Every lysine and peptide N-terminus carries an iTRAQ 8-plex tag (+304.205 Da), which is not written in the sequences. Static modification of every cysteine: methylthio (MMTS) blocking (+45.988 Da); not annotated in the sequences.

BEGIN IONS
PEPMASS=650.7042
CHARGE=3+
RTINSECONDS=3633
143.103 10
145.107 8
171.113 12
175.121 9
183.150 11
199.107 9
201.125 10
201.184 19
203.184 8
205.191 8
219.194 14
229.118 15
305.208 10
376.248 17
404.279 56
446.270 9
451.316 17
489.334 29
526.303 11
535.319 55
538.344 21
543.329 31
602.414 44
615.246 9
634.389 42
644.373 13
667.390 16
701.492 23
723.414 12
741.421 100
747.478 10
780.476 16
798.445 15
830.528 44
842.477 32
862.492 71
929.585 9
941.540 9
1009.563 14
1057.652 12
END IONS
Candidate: VMVLDFVTPTPLGTR
Chance of being right: 0.99
Mods: only the fixed ones | Elemental formula: C82[13C]7H148N21[15N]O24S | Theoretical neutral mass: 1949.0963 Da | Precursor mass error: -2.8 ppm | Intensity explained: 58% | Bonds covered: 12 of 14 | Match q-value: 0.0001 | Protein's organism: Homo sapiens | Neutral mass: 1949.091 Da
Explained peaks: y7 (741.421); b5 (862.492); b1 (404.279); b2 (535.319); b3 (634.389); y8 (842.477); y5 (543.329); internal-LD (229.118); b6 (1009.563); y6 (644.373); internal-LG (171.113); y7-H2O (723.414); y5-NH3 (526.303); b4 (747.478); y1 (175.121); internal-TP (199.107); y9 (941.540); y4 (446.270)

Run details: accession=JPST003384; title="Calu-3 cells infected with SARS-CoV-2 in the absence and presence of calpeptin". Sample: Homo sapiens. The peptides result from digestion with trypsin. Instrument of acquisition: TripleTOF 5600.